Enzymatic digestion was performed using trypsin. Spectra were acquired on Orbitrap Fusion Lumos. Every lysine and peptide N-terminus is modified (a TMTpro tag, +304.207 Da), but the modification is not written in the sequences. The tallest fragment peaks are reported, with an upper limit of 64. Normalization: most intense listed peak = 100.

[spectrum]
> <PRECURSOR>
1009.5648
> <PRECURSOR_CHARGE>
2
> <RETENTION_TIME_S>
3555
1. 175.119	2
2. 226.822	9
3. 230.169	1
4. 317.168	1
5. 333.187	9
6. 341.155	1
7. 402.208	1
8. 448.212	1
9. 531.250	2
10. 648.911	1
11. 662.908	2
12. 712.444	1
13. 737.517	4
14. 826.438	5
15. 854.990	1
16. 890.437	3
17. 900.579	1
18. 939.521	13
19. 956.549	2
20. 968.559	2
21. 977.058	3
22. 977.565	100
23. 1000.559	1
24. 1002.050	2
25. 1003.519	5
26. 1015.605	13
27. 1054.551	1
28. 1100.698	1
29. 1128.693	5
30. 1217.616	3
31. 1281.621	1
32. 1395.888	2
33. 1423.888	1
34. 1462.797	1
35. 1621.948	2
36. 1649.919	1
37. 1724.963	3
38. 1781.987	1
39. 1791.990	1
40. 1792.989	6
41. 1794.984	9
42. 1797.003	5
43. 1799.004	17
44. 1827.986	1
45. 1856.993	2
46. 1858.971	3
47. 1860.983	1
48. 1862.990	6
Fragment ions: y1 175.119 | y3 333.187 | y4 448.212 | y8 890.437 | y9 1003.519 | y11 1281.621 | b1 737.517 | b2 900.579 | b3 1015.605 | b4 1128.693 | b6²⁺ 662.908 | b7 1423.888 | b7²⁺ 712.444 | y5-CH4SO 531.250 | y8-CH4SO 826.438 | y9-CH4SO 939.521 | y10-CH4SO 1054.551 | y11-CH4SO 1217.616 | b9-CH4SO 1621.948 | a4 1100.698 | a7 1395.888 | precursor-CH4SO²⁺ 977.565 | precursor-H2O²⁺ 1000.559
Leading candidate: KYDIPVVM[Oxidation]DSAR - 99%
PTMs: oxidation on M8 | Chemical formula: C77[13C]14H150N18[15N]4O26S | Calculated mass: 2017.1163 Da | Intensity explained: 69% | Backbone bonds with an ion: 9 of 11 | Precursor neutral mass: 2017.115 Da | Order not fixed by the main ion series: P5-V6, S10-A11